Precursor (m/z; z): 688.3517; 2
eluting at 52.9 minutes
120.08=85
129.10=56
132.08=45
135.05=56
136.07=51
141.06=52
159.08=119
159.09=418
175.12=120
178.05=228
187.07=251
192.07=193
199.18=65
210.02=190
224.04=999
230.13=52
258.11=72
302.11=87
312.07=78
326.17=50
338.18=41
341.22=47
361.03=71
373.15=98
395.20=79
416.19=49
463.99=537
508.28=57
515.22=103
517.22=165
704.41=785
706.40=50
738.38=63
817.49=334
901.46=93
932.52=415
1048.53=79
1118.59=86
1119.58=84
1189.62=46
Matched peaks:
175.12: y1 +R
338.18: y2 +Y
395.20: y3 +G
508.28: y4 +L
704.41: y6 +PV
817.49: y7 +L
932.52: y8 +D
1118.59: y9 +W
1189.62: y10 +A
187.07: b2 +GE
258.11: b3 +A
159.08: a2
302.11: internal WD
326.17: internal DLP
373.15: internal AWD
136.07: immonium Y
159.09: immonium W
Suggested sequence: GEAWDLPVLGYR (high)
Modifications: none; Elemental formula: C64H94N16O18; Calculated mass: 1374.6932 Da; Mass error: -3.2 ppm; Intensity explained: 47%; Bond coverage: 9 of 11; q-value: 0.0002; Neutral mass: 1374.689 Da; Order not shown by the fragments: G1-E2, P7-V8

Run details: The digestion used trypsin. MS/MS acquired on Q Exactive HF.